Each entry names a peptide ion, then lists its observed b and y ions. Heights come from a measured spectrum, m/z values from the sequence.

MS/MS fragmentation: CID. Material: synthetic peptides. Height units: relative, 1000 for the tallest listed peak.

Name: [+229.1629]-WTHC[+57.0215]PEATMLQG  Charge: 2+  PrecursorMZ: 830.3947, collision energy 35
317.1819/20 = y3
416.2495/20 = b1
448.2224/10 = y4
517.2972/20 = b2
520.7447/50 = b6++
549.2701/20 = y5
556.2632/120 = b7++
606.7871/200 = b8++
620.3073/20 = y6
654.3561/100 = b3
672.3073/450 = b9++
728.8494/870 = b10++
749.3498/10 = y7
792.8787/1000 = b11++
814.3868/320 = b4
846.4026/90 = y8
1006.4332/60 = y9
1040.4822/80 = b6
1111.5193/110 = b7
1143.4922/20 = y10
1212.5669/50 = b8
1244.5398/10 = y11
1343.6074/70 = b9
1456.6914/60 = b10

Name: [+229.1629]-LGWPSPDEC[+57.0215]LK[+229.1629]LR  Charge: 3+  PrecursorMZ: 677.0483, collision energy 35
343.2543/80 = b1
379.7761/20 = y4++
400.2757/110 = b2
459.7914/230 = y5++
524.3127/1000 = y6++
581.8262/30 = y7++
586.3550/350 = b3
630.3526/150 = y8++
645.4609/40 = y3
683.4078/10 = b4
722.3950/590 = y10++
758.5450/20 = y4
770.4398/110 = b5
815.4346/100 = y11++
843.9454/300 = y12++
871.4710/130 = b11++
918.5756/30 = y5
928.0131/190 = b12++
982.5195/330 = b7
1047.6182/20 = y6
1111.5621/40 = b8
1259.6979/30 = y8
1271.5928/10 = b9
1443.7827/40 = y10

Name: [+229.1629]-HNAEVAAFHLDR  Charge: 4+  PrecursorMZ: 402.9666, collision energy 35
175.1190/140 = y1
184.1182/50 = b1++
229.7906/20 = y5+++
241.1397/680 = b2++
270.6481/190 = y4++
276.6582/720 = b3++
290.1459/70 = y2
310.1715/80 = y8+++
341.1795/520 = b4++
344.1823/110 = y5++
353.1857/20 = y9+++
367.2291/350 = b1
376.8647/40 = y10+++
379.7008/220 = y6++
390.7137/200 = b5++
415.2194/670 = y7++
426.2323/270 = b6++
440.5735/20 = b10+++
461.7508/250 = b7++
464.7536/1000 = y8++
478.9158/100 = b11+++
481.2720/110 = b2
529.2749/780 = y9++
535.2850/30 = b8++
540.2889/150 = y4
552.3091/30 = b3
564.7935/120 = y10++
603.8145/20 = b9++
621.8149/30 = y11++
681.3517/30 = b4
687.3573/70 = y5
758.3944/40 = y6
829.4315/40 = y7
922.4944/20 = b7

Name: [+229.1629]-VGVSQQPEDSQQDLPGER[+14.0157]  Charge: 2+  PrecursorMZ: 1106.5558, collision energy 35
329.2386/60 = b1
375.1987/10 = y3
386.2601/100 = b2
472.2514/260 = y4
485.3285/200 = b3
572.3605/120 = b4
585.3355/1000 = y5
700.4191/280 = b5
828.4777/720 = b6
913.9294/10 = y16++
925.5305/10 = b7
956.4796/30 = y8
1043.5116/930 = y9
1054.5730/130 = b8
1158.5386/110 = y10
1169.6000/820 = b9
1256.6320/40 = b10
1287.5812/20 = y11
1384.6906/470 = b11
1512.7491/50 = b12
1627.7761/390 = b13
1727.7831/50 = y15
1740.8602/110 = b14
1883.8729/20 = y17

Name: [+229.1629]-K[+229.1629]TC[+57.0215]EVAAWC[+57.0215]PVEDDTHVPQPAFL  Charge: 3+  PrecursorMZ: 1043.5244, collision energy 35
447.2602/130 = y4
489.2781/60 = b4++
538.8124/100 = b5++
574.3309/150 = b6++
575.3188/20 = y5
587.4281/30 = b1
609.8495/330 = b7++
672.3715/180 = y6
684.8251/20 = y12++
688.4758/60 = b2
702.8891/110 = b8++
771.4399/40 = y7
782.9045/300 = b9++
831.4308/10 = b10++
848.5064/10 = b3
862.9011/20 = y15++
880.9650/60 = b11++
908.4988/20 = y8
945.4863/110 = b12++
955.9407/40 = y16++
977.5490/140 = b4
1002.9998/80 = b13++
1009.5466/50 = y9
1026.9778/20 = y18++
1060.5133/100 = b14++
1076.6174/40 = b5
1111.0371/40 = b15++
1124.5735/30 = y10
1147.6545/60 = b6
1179.5665/440 = b16++
1218.6917/100 = b7
1221.0487/60 = y21++
1229.1008/1000 = b17++
1239.6005/40 = y11
1271.5725/10 = y22++
1277.6272/10 = b18++
1341.6565/460 = b19++
1368.6431/30 = y12
1404.7710/80 = b8
1425.7014/60 = b21++
1467.7114/10 = y13
1564.7642/220 = y14
1724.7948/40 = y15
1910.8741/20 = y16